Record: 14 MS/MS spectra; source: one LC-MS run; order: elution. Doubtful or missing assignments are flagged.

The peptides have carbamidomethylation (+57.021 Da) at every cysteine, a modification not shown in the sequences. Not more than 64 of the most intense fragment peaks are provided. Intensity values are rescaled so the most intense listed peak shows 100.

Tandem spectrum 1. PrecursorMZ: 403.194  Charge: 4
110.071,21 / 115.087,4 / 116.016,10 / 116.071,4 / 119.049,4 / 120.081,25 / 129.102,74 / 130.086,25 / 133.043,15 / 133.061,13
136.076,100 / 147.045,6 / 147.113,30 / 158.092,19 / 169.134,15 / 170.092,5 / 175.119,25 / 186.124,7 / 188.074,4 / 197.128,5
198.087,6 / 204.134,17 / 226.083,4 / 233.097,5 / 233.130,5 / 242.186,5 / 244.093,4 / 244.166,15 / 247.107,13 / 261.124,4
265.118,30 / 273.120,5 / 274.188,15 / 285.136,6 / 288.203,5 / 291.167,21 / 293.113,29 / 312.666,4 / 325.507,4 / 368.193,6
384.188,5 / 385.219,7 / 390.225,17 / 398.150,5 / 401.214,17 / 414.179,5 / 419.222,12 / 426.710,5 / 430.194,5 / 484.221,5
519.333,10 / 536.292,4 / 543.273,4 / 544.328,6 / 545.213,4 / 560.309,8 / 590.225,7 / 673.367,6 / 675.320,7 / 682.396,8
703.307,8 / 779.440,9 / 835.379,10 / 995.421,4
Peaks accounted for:
| m/z | ion |
|---|---|
| 147.113 | y1 |
| 204.134 | y2 |
| 291.167 | y3 |
| 419.222 | y4 |
| 293.113 | b2 |
| 835.379 | b7 |
| 995.421 | b8 |
| 129.102 | y1-H2O |
| 130.086 | y1-NH3 |
| 186.124 | y2-H2O |
| 401.214 | y4-H2O |
| 265.118 | a2 |
| 273.120 | int. QSG |
| 430.194 | int. KEGD |
| 133.043 | immonium C(cam) |
| 136.076 | immonium Y |
Proposed peptide: YEIKEGDCPVQSGK
Confidence in the match: 99%
Source protein: Kininogen-1 (KNG1, P01042)
Residues: 76-89
Stretches of unproven order: Y1-E2, I3-D7, P9-V10

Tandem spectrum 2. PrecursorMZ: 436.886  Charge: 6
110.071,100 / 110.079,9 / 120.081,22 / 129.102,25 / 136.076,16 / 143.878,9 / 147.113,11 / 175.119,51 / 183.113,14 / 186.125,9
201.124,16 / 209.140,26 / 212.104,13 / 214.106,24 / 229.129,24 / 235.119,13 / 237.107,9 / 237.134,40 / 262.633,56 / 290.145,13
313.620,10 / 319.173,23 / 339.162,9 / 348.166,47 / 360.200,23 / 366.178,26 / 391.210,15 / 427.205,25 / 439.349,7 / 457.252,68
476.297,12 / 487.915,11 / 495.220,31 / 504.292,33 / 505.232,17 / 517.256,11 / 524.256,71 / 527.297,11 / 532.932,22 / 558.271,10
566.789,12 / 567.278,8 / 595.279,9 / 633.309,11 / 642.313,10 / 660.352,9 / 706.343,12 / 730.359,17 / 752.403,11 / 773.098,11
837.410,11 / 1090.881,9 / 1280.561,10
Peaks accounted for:
| m/z | ion |
|---|---|
| 175.119 | y1 |
| 290.145 | y2 |
| 427.205 | y3 |
| 214.106 | y3^2+ |
| 524.256 | y4 |
| 262.633 | y4^2+ |
| 730.359 | y12^2+ |
| 532.932 | y13^3+ |
| 237.134 | b2 |
| 366.178 | b3 |
| 495.220 | b4 |
| 348.166 | b3-H2O |
| 209.140 | a2 |
| 235.119 | int. PH |
| 391.210 | int. GVPH |
| 110.071 | immonium H |
Proposed peptide: HVEEAQQVVHWDRQPPGVPHDR
Confidence in the match: 90%
Source protein: Matrix remodeling-associated protein 8 (MXRA8, Q9BRK3)
Residues: 197-218
Stretches of unproven order: H1-V2, A5-V9, W11-V18

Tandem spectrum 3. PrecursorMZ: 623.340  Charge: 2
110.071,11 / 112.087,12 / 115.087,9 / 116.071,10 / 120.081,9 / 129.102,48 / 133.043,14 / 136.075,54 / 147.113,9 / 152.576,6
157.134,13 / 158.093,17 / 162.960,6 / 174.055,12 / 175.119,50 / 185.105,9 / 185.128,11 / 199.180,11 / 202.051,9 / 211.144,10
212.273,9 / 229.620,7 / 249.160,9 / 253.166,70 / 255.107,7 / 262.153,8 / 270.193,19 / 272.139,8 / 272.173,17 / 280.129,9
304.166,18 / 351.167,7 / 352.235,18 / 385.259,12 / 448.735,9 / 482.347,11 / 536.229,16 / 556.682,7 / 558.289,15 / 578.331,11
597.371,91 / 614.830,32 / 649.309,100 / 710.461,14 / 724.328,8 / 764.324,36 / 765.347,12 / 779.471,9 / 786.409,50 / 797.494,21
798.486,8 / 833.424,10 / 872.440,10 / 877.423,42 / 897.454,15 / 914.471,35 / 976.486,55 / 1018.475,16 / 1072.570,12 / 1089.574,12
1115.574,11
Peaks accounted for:
| m/z | ion |
|---|---|
| 175.119 | y1 |
| 536.229 | y4 |
| 649.309 | y5 |
| 764.324 | y6 |
| 877.423 | y7 |
| 976.486 | y8 |
| 270.193 | b2 |
| 482.347 | b4 |
| 597.371 | b5 |
| 710.461 | b6 |
| 797.494 | b7 |
| 158.093 | y1-NH3 |
| 272.139 | y2-NH3 |
| 1115.574 | y9-NH3 |
| 558.289 | y9-NH3^2+ |
| 253.166 | b2-NH3 |
| 352.235 | b3-NH3 |
| 779.471 | b7-H2O |
| 614.830 | prec-NH3^2+ |
| 112.087 | immonium R-NH3 |
| 133.043 | immonium C(cam) |
Proposed peptide: LRVLDLSCNR
Confidence in the match: 99%
Source protein: Monocyte differentiation antigen CD14 (CD14, P08571)
Residues: 299-308
Stretches of unproven order: L1-R2, C8-N9

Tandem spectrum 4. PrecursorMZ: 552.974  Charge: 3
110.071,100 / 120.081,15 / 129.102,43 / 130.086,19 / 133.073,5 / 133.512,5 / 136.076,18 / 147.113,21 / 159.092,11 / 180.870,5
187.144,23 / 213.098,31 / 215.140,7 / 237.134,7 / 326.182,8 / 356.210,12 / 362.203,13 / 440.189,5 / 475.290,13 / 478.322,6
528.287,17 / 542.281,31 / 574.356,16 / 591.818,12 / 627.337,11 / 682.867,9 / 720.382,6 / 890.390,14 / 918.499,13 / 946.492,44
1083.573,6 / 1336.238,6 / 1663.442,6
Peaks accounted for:
| m/z | ion |
|---|---|
| 147.113 | y1 |
| 362.203 | y3 |
| 475.290 | y4 |
| 574.356 | y5 |
| 356.210 | y6^2+ |
| 627.337 | b5 |
| 946.492 | b8 |
| 1083.573 | b9 |
| 542.281 | b9^2+ |
| 591.818 | b10^2+ |
| 129.102 | y1-H2O |
| 130.086 | y1-NH3 |
| 682.867 | b12-H2O^2+ |
| 918.499 | a8 |
| 237.134 | int. HV |
| 110.071 | immonium H |
| 120.081 | immonium F |
Proposed peptide: VERLEFTAHVLSQK
Confidence in the match: 90%
Source protein: Olfactomedin-4 (OLFM4, Q6UX06)
Residues: 99-112
Stretches of unproven order: V1-E5, F6-A8, S12-Q13

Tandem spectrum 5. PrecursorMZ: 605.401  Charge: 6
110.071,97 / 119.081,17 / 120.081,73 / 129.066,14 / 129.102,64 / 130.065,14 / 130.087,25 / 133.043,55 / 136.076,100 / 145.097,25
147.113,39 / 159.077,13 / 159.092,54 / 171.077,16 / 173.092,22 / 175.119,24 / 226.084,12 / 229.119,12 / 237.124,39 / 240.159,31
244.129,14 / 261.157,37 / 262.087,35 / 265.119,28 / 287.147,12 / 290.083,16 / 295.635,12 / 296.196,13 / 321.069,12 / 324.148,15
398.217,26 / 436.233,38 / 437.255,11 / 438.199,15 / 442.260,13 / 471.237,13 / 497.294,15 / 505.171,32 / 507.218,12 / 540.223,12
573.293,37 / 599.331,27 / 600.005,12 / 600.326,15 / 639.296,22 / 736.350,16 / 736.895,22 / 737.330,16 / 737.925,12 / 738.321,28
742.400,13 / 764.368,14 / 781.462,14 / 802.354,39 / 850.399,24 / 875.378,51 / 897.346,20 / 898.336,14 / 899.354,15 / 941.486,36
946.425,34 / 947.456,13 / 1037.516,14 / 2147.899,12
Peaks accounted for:
| m/z | ion |
|---|---|
| 175.119 | y1 |
| 436.233 | y4 |
| 573.293 | y5 |
| 287.147 | y5^2+ |
| 736.350 | y6 |
| 850.399 | y7 |
| 262.087 | b2 |
| 505.171 | b4 |
| 110.071 | immonium H |
| 120.081 | immonium F |
| 133.043 | immonium C(cam) |
| 136.076 | immonium Y |
| 159.092 | immonium W |
Proposed peptide: TCQDINECETTNECREDEM(ox)CWNYHGGFR
Confidence in the match: 90%
Source protein: EGF-containing fibulin-like extracellular matrix protein 1 (EFEMP1, Q12805)
Residues: 331-358
Stretches of unproven order: T1-C2, Q3-D4, I5-W21, G25-F27

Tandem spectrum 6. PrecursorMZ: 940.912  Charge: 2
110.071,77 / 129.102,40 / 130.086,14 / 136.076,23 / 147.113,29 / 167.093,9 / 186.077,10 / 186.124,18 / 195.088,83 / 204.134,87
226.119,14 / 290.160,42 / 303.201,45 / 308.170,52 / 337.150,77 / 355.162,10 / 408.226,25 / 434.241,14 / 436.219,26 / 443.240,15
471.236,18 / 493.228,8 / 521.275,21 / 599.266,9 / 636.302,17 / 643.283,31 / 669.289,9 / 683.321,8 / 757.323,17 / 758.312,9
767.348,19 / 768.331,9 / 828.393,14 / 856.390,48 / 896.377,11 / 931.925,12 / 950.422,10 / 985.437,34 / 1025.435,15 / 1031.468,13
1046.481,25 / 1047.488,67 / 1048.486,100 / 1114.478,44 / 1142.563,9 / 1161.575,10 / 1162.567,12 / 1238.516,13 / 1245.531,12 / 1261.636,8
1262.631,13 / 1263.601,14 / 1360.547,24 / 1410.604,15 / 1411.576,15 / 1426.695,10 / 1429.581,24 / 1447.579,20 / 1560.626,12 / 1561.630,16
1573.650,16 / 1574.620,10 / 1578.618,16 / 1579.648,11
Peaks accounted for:
| m/z | ion |
|---|---|
| 147.113 | y1 |
| 204.134 | y2 |
| 303.201 | y3 |
| 434.241 | y4 |
| 521.275 | y5 |
| 636.302 | y6 |
| 767.348 | y7 |
| 896.377 | y8 |
| 1025.435 | y9 |
| 1410.604 | y13 |
| 1573.650 | y14 |
| 195.088 | b2 |
| 308.170 | b3 |
| 471.236 | b4 |
| 643.283 | b6 |
| 757.323 | b7 |
| 856.390 | b8 |
| 985.437 | b9 |
| 493.228 | b9^2+ |
| 1114.478 | b10 |
| 1245.531 | b11 |
| 1360.547 | b12 |
| 1447.579 | b13 |
| 1578.618 | b14 |
| 129.102 | y1-H2O |
| 130.086 | y1-NH3 |
| 186.124 | y2-H2O |
| 290.160 | b3-H2O |
| 1429.581 | b13-H2O |
| 1560.626 | b14-H2O |
| 167.093 | a2 |
| 443.240 | a4 |
| 110.071 | immonium H |
| 136.076 | immonium Y |
| 1561.630 | b14-H2O isotope |
Proposed peptide: HGLYGDNVEEMDSMVGK
Confidence in the match: 99%
Source protein: Arylsulfatase F (ARSF, P54793)
Residues: 308-324
Stretches of unproven order: H1-G2, G5-D6

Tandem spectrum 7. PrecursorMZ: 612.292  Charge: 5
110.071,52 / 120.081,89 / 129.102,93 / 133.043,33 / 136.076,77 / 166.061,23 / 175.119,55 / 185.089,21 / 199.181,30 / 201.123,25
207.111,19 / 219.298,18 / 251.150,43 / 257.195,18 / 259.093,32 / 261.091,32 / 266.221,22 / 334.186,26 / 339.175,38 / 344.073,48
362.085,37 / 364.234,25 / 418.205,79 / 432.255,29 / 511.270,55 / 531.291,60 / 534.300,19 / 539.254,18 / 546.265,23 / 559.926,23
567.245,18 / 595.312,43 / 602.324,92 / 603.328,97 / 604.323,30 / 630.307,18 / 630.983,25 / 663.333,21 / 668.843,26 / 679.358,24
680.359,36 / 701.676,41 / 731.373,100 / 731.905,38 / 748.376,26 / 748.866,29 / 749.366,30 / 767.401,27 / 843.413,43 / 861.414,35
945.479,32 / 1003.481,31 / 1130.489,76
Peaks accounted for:
| m/z | ion |
|---|---|
| 175.119 | y1 |
| 432.255 | y4 |
| 595.312 | y5 |
| 1130.489 | y9 |
| 843.413 | y14^2+ |
| 945.479 | y16^2+ |
| 251.150 | b2 |
| 364.234 | b3 |
| 511.270 | b4 |
| 339.175 | b6-H2O^2+ |
| 110.071 | immonium H |
| 120.081 | immonium F |
| 133.043 | immonium C(cam) |
| 136.076 | immonium Y |
Proposed peptide: IHIM(ox)PSM(ox)NPDGFEAVKKPDCYYSIGR
Confidence in the match: 90%
Source protein: Carboxypeptidase M (CPM, P14384)
Residues: 119-144
Stretches of unproven order: I1-H2, P5-D10, G11-F12, E13-K17, P18-Y21, S23-G25

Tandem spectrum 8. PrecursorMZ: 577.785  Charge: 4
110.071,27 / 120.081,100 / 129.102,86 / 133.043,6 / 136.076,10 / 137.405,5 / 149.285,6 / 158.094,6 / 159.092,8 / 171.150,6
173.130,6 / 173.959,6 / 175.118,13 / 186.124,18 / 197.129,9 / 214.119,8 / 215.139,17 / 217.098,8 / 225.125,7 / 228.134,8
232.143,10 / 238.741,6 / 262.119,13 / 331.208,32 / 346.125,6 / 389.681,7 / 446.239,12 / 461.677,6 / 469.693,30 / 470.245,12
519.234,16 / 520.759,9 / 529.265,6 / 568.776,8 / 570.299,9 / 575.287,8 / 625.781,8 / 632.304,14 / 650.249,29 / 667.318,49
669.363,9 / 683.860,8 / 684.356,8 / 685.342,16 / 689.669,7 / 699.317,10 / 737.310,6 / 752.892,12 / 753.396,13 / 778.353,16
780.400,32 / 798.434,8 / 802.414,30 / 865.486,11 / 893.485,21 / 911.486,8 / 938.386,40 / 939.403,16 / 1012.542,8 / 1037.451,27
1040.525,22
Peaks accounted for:
| m/z | ion |
|---|---|
| 175.118 | y1 |
| 232.143 | y2 |
| 650.249 | y5 |
| 778.353 | y6 |
| 389.681 | y6^2+ |
| 938.386 | y7 |
| 469.693 | y7^2+ |
| 1037.451 | y8 |
| 519.234 | y8^2+ |
| 625.781 | y10^2+ |
| 699.317 | y11^2+ |
| 570.299 | b6 |
| 911.486 | b9 |
| 158.094 | y1-NH3 |
| 225.125 | b2-H2O |
| 667.318 | b7-H2O |
| 780.400 | b8-H2O |
| 893.485 | b9-H2O |
| 215.139 | a2 |
| 186.124 | int. NV-CO |
| 214.119 | int. NV |
| 228.134 | int. LGG |
| 262.119 | int. FN |
| 120.081 | immonium F |
| 133.043 | immonium C(cam) |
Proposed peptide: ELGGRGDLLFNVVCKECEGR
Confidence in the match: 90%
Source protein: Ephrin type-B receptor 6 (EPHB6, O15197)
Residues: 394-413
Stretches of unproven order: E1-G6, D7-L9, N11-V12, E16-E18

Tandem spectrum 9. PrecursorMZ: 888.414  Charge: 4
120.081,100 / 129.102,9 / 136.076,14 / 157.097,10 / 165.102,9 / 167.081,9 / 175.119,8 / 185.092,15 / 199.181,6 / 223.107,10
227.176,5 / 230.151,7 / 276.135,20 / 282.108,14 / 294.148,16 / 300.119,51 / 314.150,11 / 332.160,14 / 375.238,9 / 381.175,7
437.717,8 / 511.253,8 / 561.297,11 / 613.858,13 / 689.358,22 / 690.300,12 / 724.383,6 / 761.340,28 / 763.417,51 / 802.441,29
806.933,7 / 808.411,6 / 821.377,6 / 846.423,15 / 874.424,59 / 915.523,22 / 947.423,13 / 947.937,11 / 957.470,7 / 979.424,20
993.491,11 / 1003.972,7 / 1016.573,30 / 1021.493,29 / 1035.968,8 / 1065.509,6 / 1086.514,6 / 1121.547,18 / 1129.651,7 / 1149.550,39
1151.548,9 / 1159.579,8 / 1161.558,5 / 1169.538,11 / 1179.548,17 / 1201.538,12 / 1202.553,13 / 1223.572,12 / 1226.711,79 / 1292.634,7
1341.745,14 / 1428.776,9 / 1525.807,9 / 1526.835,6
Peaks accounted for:
| m/z | ion |
|---|---|
| 294.148 | y2 |
| 957.470 | y8 |
| 1086.514 | y9 |
| 1223.572 | y10 |
| 979.424 | y17^2+ |
| 1035.968 | y18^2+ |
| 1201.538 | y21^2+ |
| 690.300 | b5 |
| 761.340 | b6 |
| 381.175 | b6^2+ |
| 874.424 | b7 |
| 437.717 | b7^2+ |
| 1021.493 | b8 |
| 511.253 | b8^2+ |
| 1149.550 | b9 |
| 129.102 | y1-H2O |
| 230.151 | y2-CH4SO |
| 276.135 | y2-H2O |
| 1159.579 | y10-CH4SO |
| 947.423 | y17-CH4SO^2+ |
| 1003.972 | y18-CH4SO^2+ |
| 1169.538 | y21-CH4SO^2+ |
| 846.423 | a7 |
| 993.491 | a8 |
| 314.150 | int. PSF-H2O |
| 332.160 | int. PSF |
| 120.081 | immonium F |
Proposed peptide: FRCPEALFQPSFLGMESCGIHETTFNSIM(ox)K
Confidence in the match: 90%
Stretches of unproven order: F1-E5, P10-F12, G14-I20, T23-I28, M29-K30

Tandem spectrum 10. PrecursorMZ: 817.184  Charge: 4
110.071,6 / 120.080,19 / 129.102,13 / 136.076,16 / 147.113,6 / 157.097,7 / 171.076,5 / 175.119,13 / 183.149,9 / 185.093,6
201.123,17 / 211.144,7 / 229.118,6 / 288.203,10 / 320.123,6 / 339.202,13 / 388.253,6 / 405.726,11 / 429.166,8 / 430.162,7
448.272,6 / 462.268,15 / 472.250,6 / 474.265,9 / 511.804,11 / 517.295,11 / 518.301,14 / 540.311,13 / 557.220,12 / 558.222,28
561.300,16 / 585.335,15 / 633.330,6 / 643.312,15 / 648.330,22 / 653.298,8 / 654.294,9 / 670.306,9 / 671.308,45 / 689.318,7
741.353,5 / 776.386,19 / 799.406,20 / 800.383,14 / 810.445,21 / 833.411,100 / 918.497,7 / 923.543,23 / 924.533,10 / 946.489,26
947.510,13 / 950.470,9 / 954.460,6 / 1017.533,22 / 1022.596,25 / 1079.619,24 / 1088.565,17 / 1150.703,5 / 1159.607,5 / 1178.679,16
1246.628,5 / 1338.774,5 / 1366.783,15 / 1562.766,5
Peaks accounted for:
| m/z | ion |
|---|---|
| 175.119 | y1 |
| 288.203 | y2 |
| 474.265 | y4 |
| 561.300 | y5 |
| 648.330 | y6 |
| 776.386 | y7 |
| 833.411 | y8 |
| 946.489 | y9 |
| 1017.533 | y10 |
| 1088.565 | y11 |
| 1159.607 | y12 |
| 1246.628 | y13 |
| 950.470 | y20^2+ |
| 229.118 | b2 |
| 472.250 | b4 |
| 585.335 | b5 |
| 810.445 | b7 |
| 405.726 | b7^2+ |
| 923.543 | b8 |
| 462.268 | b8^2+ |
| 1022.596 | b9 |
| 511.804 | b9^2+ |
| 1079.619 | b10 |
| 540.311 | b10^2+ |
| 1178.679 | b11 |
| 1366.783 | b13 |
| 201.123 | a2 |
| 1338.774 | a13 |
| 129.102 | int. VG-CO |
| 157.097 | int. VG |
| 183.149 | int. LP-CO |
| 211.144 | int. LP |
| 339.202 | int. LPQ |
Proposed peptide: DLSRLPQLVGVSTPLQGGSNSAAAIGQSSGELR
Confidence in the match: 99%
Source protein: Beta-1,4-galactosyltransferase 1 (B4GALT1, P15291)
Residues: 46-78
Stretches of unproven order: D1-L2, S3-R4, P6-Q7, S12-T13, P14-N20, G30-E31

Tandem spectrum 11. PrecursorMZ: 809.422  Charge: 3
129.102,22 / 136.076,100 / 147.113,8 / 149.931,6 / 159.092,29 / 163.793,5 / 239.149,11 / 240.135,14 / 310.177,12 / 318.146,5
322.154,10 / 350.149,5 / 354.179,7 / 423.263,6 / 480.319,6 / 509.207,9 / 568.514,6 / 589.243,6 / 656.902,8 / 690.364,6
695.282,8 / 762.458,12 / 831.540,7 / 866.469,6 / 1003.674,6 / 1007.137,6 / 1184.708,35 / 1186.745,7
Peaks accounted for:
| m/z | ion |
|---|---|
| 147.113 | y1 |
| 310.177 | y2 |
| 423.263 | y3 |
| 831.540 | y7 |
| 1184.708 | y11 |
| 656.902 | y12^2+ |
| 509.207 | b4 |
| 695.282 | b5 |
| 129.102 | y1-H2O |
| 318.146 | a3 |
| 322.154 | int. YW-CO |
| 350.149 | int. YW |
| 354.179 | int. PGQA |
| 136.076 | immonium Y |
| 159.092 | immonium W |
Proposed peptide: (pyro)-QYAYWYQQKPGQAPVLVIYK
Confidence in the match: 90%
Source protein: Immunoglobulin lambda variable 3-25 (IGLV3-25, P01717)
Residues: 49-68
Stretches of unproven order: Q1-Y4, Y6-Q8, P10-A13, P14-V17

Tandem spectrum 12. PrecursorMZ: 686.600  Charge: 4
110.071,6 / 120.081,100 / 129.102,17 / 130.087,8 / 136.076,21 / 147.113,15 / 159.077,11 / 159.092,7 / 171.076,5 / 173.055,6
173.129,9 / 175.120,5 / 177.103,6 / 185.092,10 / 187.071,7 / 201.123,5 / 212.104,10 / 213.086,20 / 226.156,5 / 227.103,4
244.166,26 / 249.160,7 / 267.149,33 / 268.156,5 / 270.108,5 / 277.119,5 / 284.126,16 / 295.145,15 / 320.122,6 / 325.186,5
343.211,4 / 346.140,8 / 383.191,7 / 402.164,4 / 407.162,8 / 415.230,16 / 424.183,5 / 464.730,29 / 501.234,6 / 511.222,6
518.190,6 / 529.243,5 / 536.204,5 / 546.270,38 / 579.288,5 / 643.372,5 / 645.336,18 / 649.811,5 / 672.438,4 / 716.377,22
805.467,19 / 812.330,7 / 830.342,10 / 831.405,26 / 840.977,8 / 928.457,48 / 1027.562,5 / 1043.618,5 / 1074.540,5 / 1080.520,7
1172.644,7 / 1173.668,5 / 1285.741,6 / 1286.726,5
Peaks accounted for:
| m/z | ion |
|---|---|
| 147.113 | y1 |
| 672.438 | y6 |
| 1043.618 | y9 |
| 1172.644 | y10 |
| 1285.741 | y11 |
| 643.372 | y11^2+ |
| 805.467 | y14^2+ |
| 840.977 | y15^2+ |
| 187.071 | b2 |
| 402.164 | b4 |
| 501.234 | b5 |
| 129.102 | y1-H2O |
| 130.087 | y1-NH3 |
| 1027.562 | y19-NH3^2+ |
| 270.108 | b3-H2O |
| 159.077 | a2 |
| 325.186 | int. PNI |
| 120.081 | immonium F |
Proposed peptide: DATNVGDEGGFAPNILENKEGLELLK
Confidence in the match: 90%
Source protein: Alpha-enolase (ENO1, P06733)
Residues: 203-228
Stretches of unproven order: D1-A2, T3-N4, G6-F11, P13-I15, N18-E20, G21-L25

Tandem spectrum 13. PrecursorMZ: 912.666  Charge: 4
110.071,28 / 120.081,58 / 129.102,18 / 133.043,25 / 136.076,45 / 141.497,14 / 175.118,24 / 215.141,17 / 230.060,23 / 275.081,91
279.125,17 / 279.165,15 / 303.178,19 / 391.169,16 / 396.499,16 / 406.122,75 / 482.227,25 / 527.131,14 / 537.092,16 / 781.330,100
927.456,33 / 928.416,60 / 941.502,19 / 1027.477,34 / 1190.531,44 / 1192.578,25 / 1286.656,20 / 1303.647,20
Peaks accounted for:
| m/z | ion |
|---|---|
| 175.118 | y1 |
| 781.330 | y6 |
| 391.169 | y6^2+ |
| 1190.531 | y9 |
| 275.081 | b2 |
| 406.122 | b3 |
| 133.043 | a1 |
| 215.141 | int. IT |
| 110.071 | immonium H |
| 120.081 | immonium F |
| 136.076 | immonium Y |
Proposed peptide: CNMINGTDGDSFHPLITKDEVLYVFPSDFCR
Confidence in the match: 90%
Source protein: Lysosome membrane protein 2 (SCARB2, Q14108)
Residues: 245-275
Stretches of unproven order: C1-N2, I4-L22, Y23-F25, P26-C30

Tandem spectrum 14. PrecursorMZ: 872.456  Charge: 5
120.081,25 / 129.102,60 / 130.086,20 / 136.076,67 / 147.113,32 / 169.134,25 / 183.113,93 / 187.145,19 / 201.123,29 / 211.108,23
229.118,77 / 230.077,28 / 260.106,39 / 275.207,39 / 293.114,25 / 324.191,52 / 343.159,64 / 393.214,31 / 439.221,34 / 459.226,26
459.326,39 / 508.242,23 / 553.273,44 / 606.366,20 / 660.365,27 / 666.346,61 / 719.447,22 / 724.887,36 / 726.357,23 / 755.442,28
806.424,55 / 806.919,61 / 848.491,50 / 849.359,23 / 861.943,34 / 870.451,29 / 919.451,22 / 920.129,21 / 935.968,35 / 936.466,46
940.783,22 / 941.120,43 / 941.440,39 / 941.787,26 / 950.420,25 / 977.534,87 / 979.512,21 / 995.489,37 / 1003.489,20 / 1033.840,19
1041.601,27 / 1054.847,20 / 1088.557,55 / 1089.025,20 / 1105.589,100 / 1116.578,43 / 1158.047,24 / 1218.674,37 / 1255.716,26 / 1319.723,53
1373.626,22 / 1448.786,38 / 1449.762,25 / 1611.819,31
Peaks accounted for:
| m/z | ion |
|---|---|
| 755.442 | y6 |
| 1611.819 | y13 |
| 1003.489 | b9 |
| 1116.578 | b10 |
| 1158.047 | y21-NH3^2+ |
| 120.081 | immonium F |
Proposed peptide: LRQAFQGDSIPVFDLLILGVGPDGHTCSLFPDHPLLQER
Confidence in the match: 60%

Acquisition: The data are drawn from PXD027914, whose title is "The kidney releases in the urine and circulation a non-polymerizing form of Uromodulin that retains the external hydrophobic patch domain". Organism: Homo sapiens. Sample details: material: urine; method: Orbitrap Exploris 480, FAIMS 3 compensation voltages, 180 min gradient. Protease for the digest: trypsin. Fragmentation was carried out by HCD.